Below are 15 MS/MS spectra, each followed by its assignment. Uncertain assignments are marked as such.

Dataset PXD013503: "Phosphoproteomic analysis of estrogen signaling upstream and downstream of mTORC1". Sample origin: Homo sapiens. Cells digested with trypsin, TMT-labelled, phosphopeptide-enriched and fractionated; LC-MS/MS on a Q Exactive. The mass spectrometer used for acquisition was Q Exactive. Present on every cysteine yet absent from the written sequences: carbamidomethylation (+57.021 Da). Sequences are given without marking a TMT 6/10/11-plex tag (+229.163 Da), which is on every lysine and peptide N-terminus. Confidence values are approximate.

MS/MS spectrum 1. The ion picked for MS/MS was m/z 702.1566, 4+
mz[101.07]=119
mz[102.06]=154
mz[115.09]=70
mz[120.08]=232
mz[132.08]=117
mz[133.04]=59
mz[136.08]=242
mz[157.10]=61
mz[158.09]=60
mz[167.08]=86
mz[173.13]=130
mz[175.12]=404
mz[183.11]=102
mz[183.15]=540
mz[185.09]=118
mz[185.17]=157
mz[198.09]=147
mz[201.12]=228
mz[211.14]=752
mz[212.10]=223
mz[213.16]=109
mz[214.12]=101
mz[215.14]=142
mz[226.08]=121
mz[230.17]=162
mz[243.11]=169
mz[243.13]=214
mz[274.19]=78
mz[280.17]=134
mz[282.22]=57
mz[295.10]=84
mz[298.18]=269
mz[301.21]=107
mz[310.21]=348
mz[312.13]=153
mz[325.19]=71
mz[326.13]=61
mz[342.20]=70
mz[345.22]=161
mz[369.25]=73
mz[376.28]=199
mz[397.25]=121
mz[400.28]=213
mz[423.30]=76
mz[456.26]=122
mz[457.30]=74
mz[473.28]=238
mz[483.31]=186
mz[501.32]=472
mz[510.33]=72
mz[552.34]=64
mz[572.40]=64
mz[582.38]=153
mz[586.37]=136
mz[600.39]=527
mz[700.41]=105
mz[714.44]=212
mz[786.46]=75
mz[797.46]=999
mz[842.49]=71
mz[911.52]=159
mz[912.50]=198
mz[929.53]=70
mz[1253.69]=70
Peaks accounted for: y1 175.12; y2 274.19; y3 345.22; y4 473.28; y5 586.37; y6 700.41; y7 797.46; y8 912.50; y11 1253.69; b1 301.21; b2 400.28; b3 501.32; b4 600.39; b5 714.44; b6 842.49; b7 929.53; y1-NH3 158.09; y4-NH3 456.26; b3-H2O 483.31; b4-H2O 582.38; b7-H2O 911.52; a4 572.40; internal SP-CO 157.10; internal SP-H2O 167.08; internal VT-CO 173.13; internal VT-H2O 183.11; internal PL-CO 183.15; internal SP 185.09; internal LV-CO 185.17; internal VT 201.12; internal PL 211.14; internal PN 212.10; internal LV 213.16; internal VN 214.12; internal LE-CO 215.14; internal NQ 243.11; internal LE 243.13; internal LSP-H2O 280.17; internal LSP 298.18; internal PLV 310.21; internal PNI 325.19; internal VLE 342.20; internal SPLV 397.25; internal PLVL 423.30; internal PLVLE 552.34; Q immonium 101.07; E immonium 102.06; whole tag 230.17
Match: AVTVNQSLLSPLVLEVDPNIQAVR at M+1, near certain, 99%
Bonds covered: 16 of 23

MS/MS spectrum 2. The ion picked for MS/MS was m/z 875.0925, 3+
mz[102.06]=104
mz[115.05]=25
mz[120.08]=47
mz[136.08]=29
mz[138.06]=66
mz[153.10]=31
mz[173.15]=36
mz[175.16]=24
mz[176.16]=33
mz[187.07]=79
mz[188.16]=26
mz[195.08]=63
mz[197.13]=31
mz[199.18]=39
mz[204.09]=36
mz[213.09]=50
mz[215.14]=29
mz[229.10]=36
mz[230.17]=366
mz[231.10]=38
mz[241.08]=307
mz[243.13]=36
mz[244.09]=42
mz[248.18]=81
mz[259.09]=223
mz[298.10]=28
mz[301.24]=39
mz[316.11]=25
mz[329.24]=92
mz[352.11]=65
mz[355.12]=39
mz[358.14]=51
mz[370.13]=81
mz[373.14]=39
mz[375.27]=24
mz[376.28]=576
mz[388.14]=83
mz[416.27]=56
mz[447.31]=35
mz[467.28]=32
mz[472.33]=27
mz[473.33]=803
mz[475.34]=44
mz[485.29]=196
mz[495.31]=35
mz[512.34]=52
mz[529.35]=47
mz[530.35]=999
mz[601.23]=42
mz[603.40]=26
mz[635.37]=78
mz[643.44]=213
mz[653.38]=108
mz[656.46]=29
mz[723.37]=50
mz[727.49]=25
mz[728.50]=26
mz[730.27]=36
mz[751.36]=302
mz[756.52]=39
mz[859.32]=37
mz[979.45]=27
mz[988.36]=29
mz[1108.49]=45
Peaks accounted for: y1 376.28; y2 473.33; y3 530.35; y4 643.44; y5 756.52; b1 329.24; b2 416.27; b5 751.36; b7 979.45; b8 1108.49; y3-H2O 512.34; b3-H3PO4 485.29; b5-H3PO4 653.38; a1 301.24; a5 723.37; internal GG 115.05; internal EG 187.07; internal EL-CO 215.14; internal PM 229.10; internal EE-CO 231.10; internal EE-H2O 241.08; internal EL 243.13; internal EGG 244.09; internal EE 259.09; internal GEE-H2O 298.10; internal GEE 316.11; internal PME 358.14; internal EEE-H2O 370.13; internal EGGE 373.14; internal EEE 388.14; internal PMEGGE 601.23; E immonium 102.06; whole tag 230.17
Match: VSS(ph)PAPMEGGEEEEELLGPK, near certain, 98%
Bonds covered: 10 of 19

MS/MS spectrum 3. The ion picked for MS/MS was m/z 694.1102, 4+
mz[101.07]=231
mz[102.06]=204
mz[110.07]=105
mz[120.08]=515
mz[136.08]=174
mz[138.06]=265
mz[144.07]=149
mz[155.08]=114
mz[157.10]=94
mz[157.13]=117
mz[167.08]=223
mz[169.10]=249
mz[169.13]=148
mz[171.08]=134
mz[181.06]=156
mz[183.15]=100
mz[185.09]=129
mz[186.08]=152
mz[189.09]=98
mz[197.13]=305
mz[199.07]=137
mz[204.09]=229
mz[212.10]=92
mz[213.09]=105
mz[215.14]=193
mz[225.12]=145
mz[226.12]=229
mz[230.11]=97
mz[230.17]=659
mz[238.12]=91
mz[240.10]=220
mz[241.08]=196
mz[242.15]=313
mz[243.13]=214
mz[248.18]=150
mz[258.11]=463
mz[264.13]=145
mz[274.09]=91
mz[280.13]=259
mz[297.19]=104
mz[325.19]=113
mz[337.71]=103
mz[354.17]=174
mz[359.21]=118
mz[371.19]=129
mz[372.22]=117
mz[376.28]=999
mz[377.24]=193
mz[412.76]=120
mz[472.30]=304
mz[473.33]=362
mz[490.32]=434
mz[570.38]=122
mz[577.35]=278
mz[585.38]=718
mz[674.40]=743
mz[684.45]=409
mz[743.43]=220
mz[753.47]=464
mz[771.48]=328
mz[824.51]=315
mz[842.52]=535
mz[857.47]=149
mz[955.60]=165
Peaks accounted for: none
Match: not identified

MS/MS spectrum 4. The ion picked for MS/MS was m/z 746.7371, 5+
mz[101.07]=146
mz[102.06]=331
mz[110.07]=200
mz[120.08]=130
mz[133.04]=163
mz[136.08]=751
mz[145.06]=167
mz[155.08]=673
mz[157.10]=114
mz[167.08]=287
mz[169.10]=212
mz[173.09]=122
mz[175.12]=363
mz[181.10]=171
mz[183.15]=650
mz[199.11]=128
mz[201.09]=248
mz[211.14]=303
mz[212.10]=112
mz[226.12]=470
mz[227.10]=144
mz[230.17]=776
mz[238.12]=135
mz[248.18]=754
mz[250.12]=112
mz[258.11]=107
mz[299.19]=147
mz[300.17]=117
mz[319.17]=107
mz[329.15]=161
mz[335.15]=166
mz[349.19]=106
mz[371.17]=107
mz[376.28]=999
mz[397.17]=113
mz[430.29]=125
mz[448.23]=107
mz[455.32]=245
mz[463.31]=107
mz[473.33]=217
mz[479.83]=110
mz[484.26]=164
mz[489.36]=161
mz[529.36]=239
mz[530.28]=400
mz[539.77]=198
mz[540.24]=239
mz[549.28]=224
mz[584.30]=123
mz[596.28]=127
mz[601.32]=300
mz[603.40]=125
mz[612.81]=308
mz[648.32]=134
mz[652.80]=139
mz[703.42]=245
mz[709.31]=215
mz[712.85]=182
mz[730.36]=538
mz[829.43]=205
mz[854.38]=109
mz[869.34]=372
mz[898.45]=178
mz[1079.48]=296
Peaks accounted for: none
Match: unidentified

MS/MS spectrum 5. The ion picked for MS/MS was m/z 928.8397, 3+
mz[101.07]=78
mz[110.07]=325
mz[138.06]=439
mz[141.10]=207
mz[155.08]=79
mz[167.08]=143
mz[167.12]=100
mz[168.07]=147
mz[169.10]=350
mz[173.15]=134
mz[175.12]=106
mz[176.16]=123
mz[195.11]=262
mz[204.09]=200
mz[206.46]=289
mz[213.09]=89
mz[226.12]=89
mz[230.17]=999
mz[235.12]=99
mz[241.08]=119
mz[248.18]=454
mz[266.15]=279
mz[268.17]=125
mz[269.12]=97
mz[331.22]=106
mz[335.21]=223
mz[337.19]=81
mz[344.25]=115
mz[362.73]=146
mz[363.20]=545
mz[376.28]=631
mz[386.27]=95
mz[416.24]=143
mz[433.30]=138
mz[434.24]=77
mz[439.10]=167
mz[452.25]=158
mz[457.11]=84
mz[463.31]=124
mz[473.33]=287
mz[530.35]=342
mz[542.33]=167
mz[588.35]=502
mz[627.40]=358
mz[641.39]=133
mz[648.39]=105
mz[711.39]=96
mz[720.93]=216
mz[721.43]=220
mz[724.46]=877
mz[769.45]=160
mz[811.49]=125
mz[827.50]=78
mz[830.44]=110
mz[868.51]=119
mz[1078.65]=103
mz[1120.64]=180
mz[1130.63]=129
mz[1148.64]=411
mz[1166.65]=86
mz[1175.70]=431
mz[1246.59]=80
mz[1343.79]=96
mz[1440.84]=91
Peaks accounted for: none
Match: unidentified

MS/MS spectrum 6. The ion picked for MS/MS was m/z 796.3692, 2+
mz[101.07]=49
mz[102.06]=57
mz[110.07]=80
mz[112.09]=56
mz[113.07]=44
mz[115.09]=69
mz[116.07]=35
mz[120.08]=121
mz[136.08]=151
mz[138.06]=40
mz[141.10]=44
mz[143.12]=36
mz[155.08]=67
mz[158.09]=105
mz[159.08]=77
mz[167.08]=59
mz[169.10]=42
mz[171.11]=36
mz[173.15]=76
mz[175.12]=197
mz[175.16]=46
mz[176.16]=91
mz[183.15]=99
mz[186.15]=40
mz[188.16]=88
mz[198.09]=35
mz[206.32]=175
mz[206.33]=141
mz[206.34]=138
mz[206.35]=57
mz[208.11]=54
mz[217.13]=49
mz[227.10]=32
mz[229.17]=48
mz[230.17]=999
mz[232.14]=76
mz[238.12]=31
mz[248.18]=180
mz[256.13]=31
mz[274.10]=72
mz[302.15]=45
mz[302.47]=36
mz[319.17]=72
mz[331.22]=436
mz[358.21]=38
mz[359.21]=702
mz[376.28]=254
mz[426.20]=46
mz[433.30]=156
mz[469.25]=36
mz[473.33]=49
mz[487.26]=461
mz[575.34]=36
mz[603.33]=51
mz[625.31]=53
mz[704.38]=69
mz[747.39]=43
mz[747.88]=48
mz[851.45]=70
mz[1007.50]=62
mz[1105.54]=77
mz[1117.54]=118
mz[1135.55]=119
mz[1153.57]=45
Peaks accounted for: y1 175.12; y2 232.14; y3 319.17; y5 487.26; b1 359.21; b3 603.33; b4 704.38; b5 851.45; y1-NH3 158.09; y3-NH3 302.15; y5-H2O 469.25; y11-H3PO4 1135.55; b7-H3PO4 1007.50; a1 331.22; a3 575.34; prec-H3PO4^2 747.39; internal PAS-H2O 238.12; internal PAS 256.13; E immonium 102.06; R-NH3 immonium 112.09; F immonium 120.08; whole tag 230.17; prec-H3PO4^2 iso1 747.88
Match: EPFTFSS(ph)PASGR, very likely, 90% / EPFTFS(ph)SPASGR, long shot, 10%
The peaks do not settle the modification site.
Bonds covered: 8 of 11

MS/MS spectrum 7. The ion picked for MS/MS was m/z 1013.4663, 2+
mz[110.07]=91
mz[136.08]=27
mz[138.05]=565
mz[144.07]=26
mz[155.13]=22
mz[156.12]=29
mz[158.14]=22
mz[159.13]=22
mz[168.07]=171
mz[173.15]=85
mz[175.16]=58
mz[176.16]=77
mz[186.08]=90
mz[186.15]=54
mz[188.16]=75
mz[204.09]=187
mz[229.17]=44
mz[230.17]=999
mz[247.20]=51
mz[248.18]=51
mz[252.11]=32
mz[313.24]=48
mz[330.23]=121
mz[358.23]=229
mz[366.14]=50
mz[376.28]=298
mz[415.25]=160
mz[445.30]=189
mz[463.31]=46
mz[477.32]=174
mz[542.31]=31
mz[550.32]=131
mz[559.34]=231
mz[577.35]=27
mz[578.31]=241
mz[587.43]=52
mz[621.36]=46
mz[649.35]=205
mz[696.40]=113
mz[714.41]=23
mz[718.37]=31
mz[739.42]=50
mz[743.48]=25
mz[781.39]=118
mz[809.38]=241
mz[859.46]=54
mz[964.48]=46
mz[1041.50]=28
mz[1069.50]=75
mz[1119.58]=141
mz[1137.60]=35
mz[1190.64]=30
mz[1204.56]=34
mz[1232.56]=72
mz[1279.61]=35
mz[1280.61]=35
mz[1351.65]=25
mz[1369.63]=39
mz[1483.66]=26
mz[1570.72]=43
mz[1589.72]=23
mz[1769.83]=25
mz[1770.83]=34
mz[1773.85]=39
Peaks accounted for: y1 376.28; b1 358.23; b2 415.25; b3 578.31; b4 649.35; b5 809.38; b7 1069.50; b8 1232.56; b9 1369.63; b10 1483.66; y2-H3PO4 445.30; y3-H3PO4 559.34; y4-H3PO4 696.40; y5-H3PO4 859.46; y7-H3PO4 1119.58; y8-H3PO4 1279.61; y11-H3PO4 1570.72; a1 330.23; a3 550.32; a4 621.36; a5 781.39; a7 1041.50; a8 1204.56; prec-H3PO4^2 964.48; internal HN 252.11; H immonium 110.07; Y immonium 136.08; whole tag 230.17; y8-H3PO4 iso1 1280.61
Match: QGYACPYYHNS(ph)K, near certain, 99%
Bonds covered: 10 of 11

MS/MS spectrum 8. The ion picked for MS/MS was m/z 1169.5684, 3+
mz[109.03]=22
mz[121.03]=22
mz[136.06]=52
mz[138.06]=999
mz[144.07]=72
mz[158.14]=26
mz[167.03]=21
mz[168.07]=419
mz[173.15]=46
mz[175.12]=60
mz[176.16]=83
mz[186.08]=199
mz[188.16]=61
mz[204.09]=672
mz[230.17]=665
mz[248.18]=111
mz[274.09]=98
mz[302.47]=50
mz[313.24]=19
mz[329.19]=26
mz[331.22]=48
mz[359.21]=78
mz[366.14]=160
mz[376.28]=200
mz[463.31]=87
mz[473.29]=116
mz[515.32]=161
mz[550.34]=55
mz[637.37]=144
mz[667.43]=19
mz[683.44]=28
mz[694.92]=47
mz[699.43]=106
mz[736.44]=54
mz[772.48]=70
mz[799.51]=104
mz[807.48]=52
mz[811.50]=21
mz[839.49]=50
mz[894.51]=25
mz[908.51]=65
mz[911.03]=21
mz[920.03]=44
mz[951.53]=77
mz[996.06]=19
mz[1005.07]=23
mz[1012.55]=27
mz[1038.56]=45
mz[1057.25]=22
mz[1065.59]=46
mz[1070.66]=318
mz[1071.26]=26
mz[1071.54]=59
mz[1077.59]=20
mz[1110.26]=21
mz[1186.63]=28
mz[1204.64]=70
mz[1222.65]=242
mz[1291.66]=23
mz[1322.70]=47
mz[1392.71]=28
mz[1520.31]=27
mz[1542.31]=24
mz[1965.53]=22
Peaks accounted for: none
Match: unassigned

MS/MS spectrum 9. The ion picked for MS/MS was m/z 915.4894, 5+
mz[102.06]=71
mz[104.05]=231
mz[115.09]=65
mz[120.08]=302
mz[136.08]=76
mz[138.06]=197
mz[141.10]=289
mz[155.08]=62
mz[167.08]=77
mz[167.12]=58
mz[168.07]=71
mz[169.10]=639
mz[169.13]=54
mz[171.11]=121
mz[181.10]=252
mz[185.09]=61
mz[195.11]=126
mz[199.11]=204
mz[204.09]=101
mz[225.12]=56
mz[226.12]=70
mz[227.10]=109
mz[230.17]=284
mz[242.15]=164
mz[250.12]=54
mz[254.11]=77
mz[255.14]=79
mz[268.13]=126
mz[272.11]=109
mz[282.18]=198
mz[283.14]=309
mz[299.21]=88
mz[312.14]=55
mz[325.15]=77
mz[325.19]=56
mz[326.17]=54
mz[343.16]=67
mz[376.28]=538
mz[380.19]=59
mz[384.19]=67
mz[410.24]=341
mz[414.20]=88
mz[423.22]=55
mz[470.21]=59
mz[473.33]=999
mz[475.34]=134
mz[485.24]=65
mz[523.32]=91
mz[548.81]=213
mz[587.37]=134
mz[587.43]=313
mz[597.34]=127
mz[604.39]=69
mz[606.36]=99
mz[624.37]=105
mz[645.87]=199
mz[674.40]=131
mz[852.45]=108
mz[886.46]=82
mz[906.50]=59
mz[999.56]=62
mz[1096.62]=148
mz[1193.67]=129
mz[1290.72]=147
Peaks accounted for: none
Match: unassigned

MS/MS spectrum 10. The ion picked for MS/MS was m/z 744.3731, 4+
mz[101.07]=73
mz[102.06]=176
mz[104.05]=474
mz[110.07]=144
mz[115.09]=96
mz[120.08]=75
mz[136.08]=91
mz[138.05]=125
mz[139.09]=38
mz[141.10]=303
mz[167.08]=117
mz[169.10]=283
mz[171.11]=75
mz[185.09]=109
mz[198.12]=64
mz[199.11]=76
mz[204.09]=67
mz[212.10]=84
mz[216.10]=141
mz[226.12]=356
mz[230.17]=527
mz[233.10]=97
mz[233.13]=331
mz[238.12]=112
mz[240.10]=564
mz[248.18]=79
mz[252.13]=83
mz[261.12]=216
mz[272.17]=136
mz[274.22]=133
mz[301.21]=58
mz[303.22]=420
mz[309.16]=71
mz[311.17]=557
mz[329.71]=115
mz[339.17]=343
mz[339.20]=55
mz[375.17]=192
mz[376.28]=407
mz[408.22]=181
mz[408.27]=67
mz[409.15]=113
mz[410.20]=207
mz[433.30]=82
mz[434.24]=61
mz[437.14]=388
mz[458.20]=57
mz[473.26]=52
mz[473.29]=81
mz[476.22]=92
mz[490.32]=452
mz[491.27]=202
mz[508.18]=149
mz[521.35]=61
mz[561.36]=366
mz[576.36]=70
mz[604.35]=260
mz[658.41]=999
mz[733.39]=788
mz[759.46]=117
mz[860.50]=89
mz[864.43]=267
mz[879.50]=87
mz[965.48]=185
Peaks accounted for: none
Match: no reliable match

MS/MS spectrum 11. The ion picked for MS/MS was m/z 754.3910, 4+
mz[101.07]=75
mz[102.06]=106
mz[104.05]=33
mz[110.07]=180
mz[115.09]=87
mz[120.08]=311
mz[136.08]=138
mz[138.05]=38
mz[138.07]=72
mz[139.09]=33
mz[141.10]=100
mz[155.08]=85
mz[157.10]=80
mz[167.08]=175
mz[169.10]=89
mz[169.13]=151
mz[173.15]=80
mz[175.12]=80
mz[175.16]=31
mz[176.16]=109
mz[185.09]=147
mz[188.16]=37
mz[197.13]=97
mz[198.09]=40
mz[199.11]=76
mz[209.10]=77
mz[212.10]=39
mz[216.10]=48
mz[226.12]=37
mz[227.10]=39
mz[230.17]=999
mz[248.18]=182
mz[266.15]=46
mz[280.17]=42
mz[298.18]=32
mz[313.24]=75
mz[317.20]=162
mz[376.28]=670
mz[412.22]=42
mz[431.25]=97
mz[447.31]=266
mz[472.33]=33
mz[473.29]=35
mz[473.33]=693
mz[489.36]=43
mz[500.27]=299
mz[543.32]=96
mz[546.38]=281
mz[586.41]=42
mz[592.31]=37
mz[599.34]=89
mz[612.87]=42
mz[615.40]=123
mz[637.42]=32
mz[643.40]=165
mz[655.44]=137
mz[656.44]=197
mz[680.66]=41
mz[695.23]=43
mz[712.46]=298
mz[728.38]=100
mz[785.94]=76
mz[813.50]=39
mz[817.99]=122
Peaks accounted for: none
Match: no confident match

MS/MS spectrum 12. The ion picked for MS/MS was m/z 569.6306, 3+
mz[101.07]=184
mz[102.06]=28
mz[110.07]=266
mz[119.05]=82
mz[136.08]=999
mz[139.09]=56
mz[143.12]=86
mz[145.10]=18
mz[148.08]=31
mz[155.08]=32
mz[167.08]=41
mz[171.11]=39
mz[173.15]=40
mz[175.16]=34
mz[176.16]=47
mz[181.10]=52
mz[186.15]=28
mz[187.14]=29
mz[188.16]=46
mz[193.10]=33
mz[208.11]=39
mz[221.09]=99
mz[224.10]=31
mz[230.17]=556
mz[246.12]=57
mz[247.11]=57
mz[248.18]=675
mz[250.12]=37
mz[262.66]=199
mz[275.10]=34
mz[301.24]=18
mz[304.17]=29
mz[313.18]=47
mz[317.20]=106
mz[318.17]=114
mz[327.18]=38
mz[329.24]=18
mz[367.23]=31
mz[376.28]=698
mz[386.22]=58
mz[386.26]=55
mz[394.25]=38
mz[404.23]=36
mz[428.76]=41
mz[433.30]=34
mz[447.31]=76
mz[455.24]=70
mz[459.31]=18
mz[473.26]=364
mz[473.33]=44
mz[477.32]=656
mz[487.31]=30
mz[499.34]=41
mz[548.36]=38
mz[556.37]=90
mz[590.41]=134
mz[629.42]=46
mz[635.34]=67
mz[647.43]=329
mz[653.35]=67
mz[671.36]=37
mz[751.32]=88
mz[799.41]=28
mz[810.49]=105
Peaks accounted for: y1 376.28; y2 477.32; y3 590.41; y4 647.43; y5 810.49; b1 317.20; b2 404.23; y2-H2O 459.31; y4-H2O 629.42; b2-H2O 386.22; b3-H3PO4 473.26; b5-H3PO4 671.36; b5-H2O 751.32; b6-H3PO4 799.41; internal GL-CO 143.12; internal GL 171.11; internal YG-CO 193.10; internal YG 221.09; Q immonium 101.07; Y immonium 136.08; whole tag 230.17
Match: SSS(ph)PTQYGLTK, very likely, 95%
Bonds covered: 7 of 10

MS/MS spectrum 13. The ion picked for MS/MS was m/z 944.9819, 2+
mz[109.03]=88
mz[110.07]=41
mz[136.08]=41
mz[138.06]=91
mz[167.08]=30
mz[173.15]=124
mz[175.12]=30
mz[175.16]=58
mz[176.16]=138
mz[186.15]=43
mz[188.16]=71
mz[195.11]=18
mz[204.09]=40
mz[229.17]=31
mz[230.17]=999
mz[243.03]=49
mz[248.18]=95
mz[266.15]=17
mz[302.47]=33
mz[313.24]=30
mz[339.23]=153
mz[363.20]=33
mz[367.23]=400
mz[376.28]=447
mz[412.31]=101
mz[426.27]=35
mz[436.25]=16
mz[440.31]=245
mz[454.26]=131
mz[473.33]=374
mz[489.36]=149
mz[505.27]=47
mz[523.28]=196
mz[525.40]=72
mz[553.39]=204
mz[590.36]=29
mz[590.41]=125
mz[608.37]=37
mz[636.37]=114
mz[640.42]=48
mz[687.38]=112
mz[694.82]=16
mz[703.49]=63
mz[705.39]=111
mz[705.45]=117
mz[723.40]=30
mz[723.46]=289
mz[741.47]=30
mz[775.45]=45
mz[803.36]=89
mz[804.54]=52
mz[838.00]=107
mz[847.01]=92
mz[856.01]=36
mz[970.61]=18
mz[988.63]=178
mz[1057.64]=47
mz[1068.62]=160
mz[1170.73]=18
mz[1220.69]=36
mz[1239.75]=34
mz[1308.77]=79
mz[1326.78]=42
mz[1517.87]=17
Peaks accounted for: y1 376.28; y2 489.36; y3 590.41; y4 703.49; y5 804.54; y7 988.63; b1 367.23; b2 454.26; y7-H2O 970.61; y8-H3PO4 1057.64; y9-H3PO4 1170.73; b2-H2O 436.25; b3-H3PO4 523.28; b4-H3PO4 636.37; b5-H3PO4 803.36; a1 339.23; a2 426.27; H immonium 110.07; whole tag 230.17
Match: HSS(ph)IS(ph)PSTLTLK, very likely, 85% / HSS(ph)ISPS(ph)TLTLK, long shot, 5%
The peaks do not settle the modification site.
Bonds covered: 8 of 11

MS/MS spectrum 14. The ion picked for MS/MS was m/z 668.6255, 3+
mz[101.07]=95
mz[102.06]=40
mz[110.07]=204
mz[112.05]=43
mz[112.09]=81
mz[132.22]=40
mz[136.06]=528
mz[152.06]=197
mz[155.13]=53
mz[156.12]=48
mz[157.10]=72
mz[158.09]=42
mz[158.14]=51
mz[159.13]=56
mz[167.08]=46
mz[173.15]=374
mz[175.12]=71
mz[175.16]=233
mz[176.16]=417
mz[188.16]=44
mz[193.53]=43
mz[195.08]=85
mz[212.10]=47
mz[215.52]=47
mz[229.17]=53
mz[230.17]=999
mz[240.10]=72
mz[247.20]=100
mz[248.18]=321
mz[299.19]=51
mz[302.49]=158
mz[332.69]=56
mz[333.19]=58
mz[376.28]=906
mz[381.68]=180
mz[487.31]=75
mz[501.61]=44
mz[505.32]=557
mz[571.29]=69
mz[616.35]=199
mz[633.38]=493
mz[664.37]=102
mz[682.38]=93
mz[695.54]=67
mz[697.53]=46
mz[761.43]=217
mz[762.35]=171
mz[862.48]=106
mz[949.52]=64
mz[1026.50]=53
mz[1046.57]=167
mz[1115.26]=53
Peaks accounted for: y1 376.28; y2 505.32; y3 633.38; y4 761.43; y5 862.48; y6 949.52; y7 1046.57; y2-H2O 487.31; y3-NH3 616.35; Q immonium 101.07; E immonium 102.06; R-NH3 immonium 112.09; whole tag 230.17
Match: S(ph)RS(ph)AS(ph)PSTQQEK, very likely, 95%
Bonds covered: 7 of 11

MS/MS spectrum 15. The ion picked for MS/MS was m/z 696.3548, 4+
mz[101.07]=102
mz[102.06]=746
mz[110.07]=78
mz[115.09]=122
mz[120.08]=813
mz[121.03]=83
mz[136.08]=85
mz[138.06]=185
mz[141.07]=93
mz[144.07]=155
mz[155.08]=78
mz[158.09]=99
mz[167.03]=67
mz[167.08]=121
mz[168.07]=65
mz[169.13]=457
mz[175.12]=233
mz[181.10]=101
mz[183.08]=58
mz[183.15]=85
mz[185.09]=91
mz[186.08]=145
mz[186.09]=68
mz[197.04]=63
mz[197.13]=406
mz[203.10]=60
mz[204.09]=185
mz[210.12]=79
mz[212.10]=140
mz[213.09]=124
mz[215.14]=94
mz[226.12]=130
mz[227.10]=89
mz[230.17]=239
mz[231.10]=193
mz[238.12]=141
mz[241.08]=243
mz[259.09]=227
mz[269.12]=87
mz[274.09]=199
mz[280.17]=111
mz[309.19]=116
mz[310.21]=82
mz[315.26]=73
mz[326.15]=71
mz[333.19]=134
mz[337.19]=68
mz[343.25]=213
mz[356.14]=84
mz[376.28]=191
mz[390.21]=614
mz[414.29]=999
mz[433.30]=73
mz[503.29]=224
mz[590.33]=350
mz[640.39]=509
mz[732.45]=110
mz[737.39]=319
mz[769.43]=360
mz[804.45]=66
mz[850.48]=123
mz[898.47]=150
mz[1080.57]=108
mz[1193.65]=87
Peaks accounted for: y1 175.12; y3 333.19; y4 390.21; y5 503.29; y6 590.33; y7 737.39; y8 850.48; y10 1080.57; y11 1193.65; b1 343.25; b2 414.29; b4 640.39; b5 769.43; b6 898.47; y1-NH3 158.09; a1 315.26; internal PV-CO 169.13; internal AGG 186.09; internal PV 197.13; internal TE-CO 203.10; internal TE-H2O 213.09; internal IT 215.14; internal PE 227.10; internal TE 231.10; internal EE-H2O 241.08; internal EE 259.09; internal PVI 310.21; internal PEE 356.14; E immonium 102.06; F immonium 120.08; whole tag 230.17
Match: LAPEEEAGGAGT(ph)PVITEIFSLGGTR at M+1, near certain, 98%
Bonds covered: 14 of 24